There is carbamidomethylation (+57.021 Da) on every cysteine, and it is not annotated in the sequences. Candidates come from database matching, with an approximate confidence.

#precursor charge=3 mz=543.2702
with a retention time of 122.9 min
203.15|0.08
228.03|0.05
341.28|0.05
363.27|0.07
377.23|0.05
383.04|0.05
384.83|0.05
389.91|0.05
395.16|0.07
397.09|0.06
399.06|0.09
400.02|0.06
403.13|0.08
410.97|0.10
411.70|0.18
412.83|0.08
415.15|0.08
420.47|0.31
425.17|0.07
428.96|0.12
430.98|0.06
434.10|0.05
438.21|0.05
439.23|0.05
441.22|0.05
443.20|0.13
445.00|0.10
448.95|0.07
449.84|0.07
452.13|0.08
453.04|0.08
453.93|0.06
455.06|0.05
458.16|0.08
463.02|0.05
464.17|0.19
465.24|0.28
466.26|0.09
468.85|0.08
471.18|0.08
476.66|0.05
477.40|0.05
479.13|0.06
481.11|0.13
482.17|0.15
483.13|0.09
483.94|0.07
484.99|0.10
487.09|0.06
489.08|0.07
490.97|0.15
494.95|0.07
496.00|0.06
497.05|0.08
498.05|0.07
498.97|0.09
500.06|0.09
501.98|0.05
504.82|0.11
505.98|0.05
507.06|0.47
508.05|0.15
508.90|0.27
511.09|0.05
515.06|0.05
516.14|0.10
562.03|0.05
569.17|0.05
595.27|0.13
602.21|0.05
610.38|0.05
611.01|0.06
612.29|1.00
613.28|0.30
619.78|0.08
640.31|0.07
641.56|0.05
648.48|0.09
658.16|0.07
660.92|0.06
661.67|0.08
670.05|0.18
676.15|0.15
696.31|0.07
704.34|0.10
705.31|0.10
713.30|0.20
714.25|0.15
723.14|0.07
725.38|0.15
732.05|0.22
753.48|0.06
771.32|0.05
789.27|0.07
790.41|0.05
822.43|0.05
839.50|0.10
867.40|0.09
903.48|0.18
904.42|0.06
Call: DSSTN(deam)GLINLFKNGF (prob. 90%)
PTMs: deamidation on N5 | Molecular formula: C72H110N18O25 | Monoisotopic mass: 1626.7890 Da | Precursor mass error: -0.1 ppm | Bonds covered: 8 of 14 | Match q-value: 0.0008 | From protein: Glucose-6-phosphate isomerase (pgi1, P78917) | Location: 536-550 | Taxon: Schizosaccharomyces pombe | Stretches of unproven order: D1-S2, N5-I8, K12-G14
Peak assignments: 203.15: b2 | 420.47: y7(2+) | 443.20: b9-18(2+) | 465.24: y4 | 466.26: y4 iso1 | 508.90: b10(2+) | 595.27: y5-17 | 612.29: y5 | 613.28: y5 iso1 | 619.78: y11(2+) | 670.05: y12(2+) | 713.30: y13(2+) | 725.38: y6 | 732.05: b14(2+) | 789.27: b8 | 839.50: y7 | 903.48: b9 | 904.42: b9 iso1

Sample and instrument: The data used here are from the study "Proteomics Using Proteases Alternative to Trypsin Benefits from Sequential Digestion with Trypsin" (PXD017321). Organism of origin: Schizosaccharomyces pombe OY26. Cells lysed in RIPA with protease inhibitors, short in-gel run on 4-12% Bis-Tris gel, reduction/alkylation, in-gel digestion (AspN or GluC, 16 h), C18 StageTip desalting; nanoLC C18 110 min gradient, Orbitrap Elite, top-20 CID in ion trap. The sample: strain: oy26; material: whole cell lysate; extract: in-gel digest with AspN. Enzyme used for proteolysis: Asp-N. Spectra were recorded on LTQ Orbitrap Elite using CID fragmentation. Fragment tolerance: 0.5 m/z.